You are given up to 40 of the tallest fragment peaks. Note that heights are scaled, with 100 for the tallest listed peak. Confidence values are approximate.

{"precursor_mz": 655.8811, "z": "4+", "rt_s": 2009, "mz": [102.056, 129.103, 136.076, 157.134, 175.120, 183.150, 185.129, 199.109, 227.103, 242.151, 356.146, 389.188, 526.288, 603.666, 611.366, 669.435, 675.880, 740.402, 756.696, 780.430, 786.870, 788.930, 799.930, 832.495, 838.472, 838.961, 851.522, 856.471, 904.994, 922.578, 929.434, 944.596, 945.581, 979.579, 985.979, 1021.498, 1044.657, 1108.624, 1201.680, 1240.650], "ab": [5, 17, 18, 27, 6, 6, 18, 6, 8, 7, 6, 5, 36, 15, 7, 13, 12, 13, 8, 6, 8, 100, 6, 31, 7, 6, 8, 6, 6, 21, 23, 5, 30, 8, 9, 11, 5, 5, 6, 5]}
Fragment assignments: immonium E = 102.06 | immonium Y = 136.08 | LA-28 internal = 157.13 | y1 = 175.12 | LA internal = 185.13 | PE-28 internal = 199.11 | PE internal = 227.10 | PEE internal = 356.15 | y13^3+ = 526.29 | y10^2+ = 611.37 | b6 = 669.44 | y11^2+ = 675.88 | y12^2+ = 740.40 | y13^2+ = 788.93 | b7 = 832.50 | y14^2+ = 838.47 | y7 = 851.52 | b8 = 945.58 | y8 = 979.58 | b9 = 1044.66 | y9 = 1108.62
Candidates:
  KLINSLYIVPEELEQHNLKLAR | 99%
PTMs: none
Calculated mass: 2619.4748 Da
Matched intensity: 67%
Bond coverage: 11 of 21
Protein: 2-oxoglutarate ferredoxin oxidoreductase subunit alpha (SAMN02745219_02230, A0A1M6I7F4)
Order not shown by the fragments: K1-L6, H16-A21

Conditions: This one is from Desulfofundulus sp. TPOSR. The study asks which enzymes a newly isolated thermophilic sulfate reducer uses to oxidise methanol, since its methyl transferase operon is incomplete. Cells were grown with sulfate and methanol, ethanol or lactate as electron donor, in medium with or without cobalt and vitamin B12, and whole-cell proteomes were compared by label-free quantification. Sample conditions: strain: TPOSR (DSM 110707); genome: GCF_011393055.1; material: cells; treatment: lactate (20 mM) as electron donor; time: mid-exponential phase. Digestion of the proteins employed trypsin. Which instrument and fragmentation? Orbitrap Exploris 480 and HCD.